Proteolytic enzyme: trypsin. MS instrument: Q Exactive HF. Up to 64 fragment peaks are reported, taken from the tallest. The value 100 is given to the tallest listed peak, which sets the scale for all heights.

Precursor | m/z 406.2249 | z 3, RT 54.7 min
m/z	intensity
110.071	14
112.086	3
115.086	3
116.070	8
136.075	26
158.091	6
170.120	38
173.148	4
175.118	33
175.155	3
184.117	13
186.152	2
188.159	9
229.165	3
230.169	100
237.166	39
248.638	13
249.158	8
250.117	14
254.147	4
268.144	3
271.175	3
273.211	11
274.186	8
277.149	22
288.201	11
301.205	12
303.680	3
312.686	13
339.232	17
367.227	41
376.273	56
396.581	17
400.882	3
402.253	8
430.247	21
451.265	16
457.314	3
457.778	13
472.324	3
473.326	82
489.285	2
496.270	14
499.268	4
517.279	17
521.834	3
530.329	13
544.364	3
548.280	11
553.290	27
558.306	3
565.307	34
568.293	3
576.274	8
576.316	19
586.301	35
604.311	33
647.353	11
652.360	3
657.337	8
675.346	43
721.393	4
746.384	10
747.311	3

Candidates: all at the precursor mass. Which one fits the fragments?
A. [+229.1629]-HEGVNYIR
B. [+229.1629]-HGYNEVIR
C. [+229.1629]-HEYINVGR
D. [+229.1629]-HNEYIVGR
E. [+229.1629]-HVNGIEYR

A, i.e. [+229.1629]-HEGVNYIR.

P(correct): 0.99
Fragment matches:
cleaved tag 230.169
b1 367.227
y4 565.307
y1 175.118
b3 553.290
immonium Y 136.075
b3^2 277.149
a1 339.232
y3 451.265
b2 496.270
immonium H 110.071
b1^2 184.117
b2^2 248.638
y4-NH3 548.280
y5-NH3 647.353
y2 288.201
y1-NH3 158.091
y6 721.393
b4 652.360
y2-NH3 271.175
immonium R-NH3 112.086
b3-H2O^2 268.144